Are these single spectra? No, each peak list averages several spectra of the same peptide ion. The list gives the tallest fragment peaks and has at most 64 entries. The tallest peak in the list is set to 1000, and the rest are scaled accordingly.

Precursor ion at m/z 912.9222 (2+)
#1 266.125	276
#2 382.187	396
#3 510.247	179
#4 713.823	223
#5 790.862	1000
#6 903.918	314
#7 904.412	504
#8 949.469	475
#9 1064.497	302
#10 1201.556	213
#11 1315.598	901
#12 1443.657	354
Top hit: PFHQGGHDQSAGAGTTTR (confidence 90%)
Calculated monoisotopic mass: 1823.8299 Da; Organism: Escherichia coli; Order not fixed by the main ion series: P1-F2, Q9-R18
Assignments: 266.125 [HQ internal], 382.187 [b3], 510.247 [b4], 713.823 [y15-NH3++], 790.862 [y16++], 903.918 [parent-H2O++], 904.412 [parent-NH3++], 949.469 [y10], 1064.497 [y11], 1201.556 [y12], 1315.598 [y14], 1443.657 [y15]

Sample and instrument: Organism(s): Escherichia coli. The fragmentation method was HCD.